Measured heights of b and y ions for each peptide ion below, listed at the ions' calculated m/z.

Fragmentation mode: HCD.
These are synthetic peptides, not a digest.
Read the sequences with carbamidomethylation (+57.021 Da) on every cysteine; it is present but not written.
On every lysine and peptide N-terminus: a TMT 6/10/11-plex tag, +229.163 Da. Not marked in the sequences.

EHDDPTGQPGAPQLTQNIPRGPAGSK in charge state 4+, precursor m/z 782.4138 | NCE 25
363.67 = 4 <b4 2+>
412.19 = 3 <b5 2+>
462.72 = 9 <b6 2+>
491.23 = 6 <b7 2+>
499.80 = 5 <y8 2+>
555.26 = 86 <b8 2+>
556.34 = 1 <y9 2+>
598.35 = 46 <y15 3+>
603.78 = 3 <b9 2+>
611.30 = 4 <b3>
613.36 = 3 <y10 2+>
622.02 = 3 <y16 3+>
632.29 = 19 <b10 2+>
667.81 = 41 <b11 2+>
673.38 = 87 <y18 3+>
677.39 = 4 <y11 2+>
716.07 = 1 <y19 3+>
726.33 = 18 <b4>
727.92 = 11 <y12 2+>
735.08 = 1 <y20 3+>
780.37 = 2 <b13 2+>
784.46 = 8 <y13 2+>
801.11 = 5 <y22 3+>
836.91 = 2 <b14 2+>
848.49 = 4 <y14 2+>
897.02 = 100 <y15 2+>
924.43 = 4 <b6>
932.53 = 6 <y16 2+>
961.04 = 10 <y17 2+>
981.45 = 6 <b7>
1009.57 = 86 <y18 2+>
1065.03 = 2 <b18 2+>
1073.60 = 1 <y19 2+>
1102.11 = 3 <y20 2+>
1109.51 = 46 <b8>
1263.58 = 1 <b10>
1334.62 = 12 <b11>

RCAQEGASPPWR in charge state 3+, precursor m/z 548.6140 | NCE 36
175.12 = 51 <y1>
193.64 = 6 <b1 2+>
229.63 = 1 <y3 2+>
273.65 = 6 <b2 2+>
278.16 = 17 <y4 2+>
309.17 = 6 <b3 2+>
321.67 = 3 <y5 2+>
361.20 = 3 <y2>
373.20 = 14 <b4 2+>
386.27 = 3 <b1>
437.72 = 21 <b5 2+>
458.25 = 23 <y3>
466.23 = 25 <b6 2+>
501.75 = 29 <b7 2+>
545.27 = 100 <b8 2+>
555.30 = 47 <y4>
593.80 = 9 <b9 2+>
617.34 = 9 <b3>
642.34 = 31 <y5>
713.37 = 12 <y6>
735.36 = 9 <b11 2+>
770.39 = 41 <y7>
874.44 = 1 <b5>
899.44 = 19 <y8>
931.46 = 3 <b6>
1002.50 = 3 <b7>
1027.50 = 4 <y9>
1089.53 = 9 <b8>
1098.53 = 5 <y10>
1258.56 = 3 <y11>

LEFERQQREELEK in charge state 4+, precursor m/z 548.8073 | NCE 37
343.25 = 19 <b1>
376.28 = 69 <y1>
430.24 = 6 <y8 3+>
439.58 = 12 <b8 3+>
452.76 = 25 <b5 2+>
472.30 = 75 <b2>
482.27 = 44 <y9 3+>
482.59 = 44 <b9 3+>
505.32 = 100 <y2>
516.79 = 19 <b6 2+>
525.29 = 6 <y10 3+>
525.61 = 44 <b10 3+>
563.30 = 6 <b11 3+>
574.31 = 56 <y11 3+>
580.82 = 38 <b7 2+>
606.32 = 19 <b12 3+>
617.33 = 12 <y12 3+>
618.40 = 50 <y3>
619.37 = 31 <b3>
644.86 = 38 <y8 2+>
747.45 = 19 <y4>
748.41 = 25 <b4>
876.49 = 12 <y5>
908.97 = 6 <b12 2+>

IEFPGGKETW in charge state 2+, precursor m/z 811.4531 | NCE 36
343.25 = 33 <b1>
472.30 = 80 <b2>
502.27 = 5 <y7 2+>
594.36 = 8 <b7 2+>
619.37 = 39 <b3>
658.88 = 21 <b8 2+>
709.41 = 16 <b9 2+>
716.42 = 4 <b4>
773.44 = 6 <b5>
792.45 = 8 <y4>
830.46 = 5 <b6>
906.49 = 15 <y6>
1003.54 = 100 <y7>
1150.61 = 33 <y8>
1279.65 = 29 <y9>

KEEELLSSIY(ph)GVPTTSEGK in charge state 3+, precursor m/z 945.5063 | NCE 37
358.74 = 3 <b2 2+>
376.28 = 15 <y1>
423.26 = 5 <b3 2+>
433.30 = 31 <y2>
474.76 = 14 <y7 2+>
487.78 = 24 <b4 2+>
544.32 = 32 <b5 2+>
562.34 = 14 <y3>
587.43 = 4 <b1>
600.87 = 39 <b6 2+>
644.38 = 30 <b7 2+>
649.37 = 19 <y4>
687.90 = 40 <b8 2+>
716.47 = 3 <b2>
744.44 = 13 <b9 2+>
750.42 = 23 <y5>
845.51 = 5 <b3>
851.47 = 13 <y6>
865.95 = 16 <b10 2+>
894.47 = 27 <b11 2+>
944.00 = 5 <b12 2+>
948.52 = 100 <y7>
974.56 = 10 <b4>
1047.59 = 2 <y8>
1087.64 = 11 <b5>
1104.61 = 9 <y9>
1200.72 = 12 <b6>
1287.76 = 6 <b7>
1347.64 = 4 <y10>
1374.79 = 3 <b8>
1547.76 = 2 <y12>